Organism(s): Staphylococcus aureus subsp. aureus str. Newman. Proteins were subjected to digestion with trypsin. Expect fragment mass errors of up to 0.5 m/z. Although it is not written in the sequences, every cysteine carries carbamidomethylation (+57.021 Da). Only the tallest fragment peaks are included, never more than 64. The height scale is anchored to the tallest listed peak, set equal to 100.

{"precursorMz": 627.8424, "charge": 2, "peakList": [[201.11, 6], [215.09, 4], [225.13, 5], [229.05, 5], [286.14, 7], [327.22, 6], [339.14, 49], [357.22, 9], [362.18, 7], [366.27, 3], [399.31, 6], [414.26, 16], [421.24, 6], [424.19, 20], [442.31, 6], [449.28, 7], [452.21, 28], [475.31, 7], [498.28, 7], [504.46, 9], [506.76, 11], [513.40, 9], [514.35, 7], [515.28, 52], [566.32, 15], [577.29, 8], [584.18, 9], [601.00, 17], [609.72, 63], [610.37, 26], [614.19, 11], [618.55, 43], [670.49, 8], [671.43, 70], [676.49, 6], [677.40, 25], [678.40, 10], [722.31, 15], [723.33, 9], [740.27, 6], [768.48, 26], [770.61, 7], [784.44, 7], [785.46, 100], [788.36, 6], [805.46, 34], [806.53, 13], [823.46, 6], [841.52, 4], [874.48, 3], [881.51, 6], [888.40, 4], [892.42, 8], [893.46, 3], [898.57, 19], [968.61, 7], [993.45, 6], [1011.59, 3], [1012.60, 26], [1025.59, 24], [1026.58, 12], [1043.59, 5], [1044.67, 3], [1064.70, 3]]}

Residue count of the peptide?
Its length is 12 residues.

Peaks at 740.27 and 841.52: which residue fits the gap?
Spacing 101.25 -> threonine (T), residue mass 101.05.

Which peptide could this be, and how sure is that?
ELNLNGVTSTAK(+8.01)
Match probability: 0.99

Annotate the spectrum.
{"y3": 327.22, "y4": 414.26, "y5": 515.28, "y7": 671.43, "y8": 785.46, "y9": 898.57, "y10": 1012.60, "y10^2": 506.76, "b3": 357.22, "b5": 584.18, "b7": 740.27, "b8": 841.52, "y5-NH3": 498.28, "y8-NH3": 768.48, "y9-NH3": 881.51, "b2-H2O": 225.13, "b3-H2O": 339.14, "b4-H2O": 452.21, "b5-H2O": 566.32, "b7-H2O": 722.31, "b8-H2O": 823.46, "b10-H2O": 1011.59, "a2": 215.09, "a4": 442.31, "precursor-H2O^2": 618.55, "b7-H2O isotope": 723.33}

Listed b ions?
b3, b5, b7 and b8.

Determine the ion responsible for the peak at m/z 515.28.
That's y5 at m/z 515.28, in other words the last 5 residues (TSTAK), charge 1+.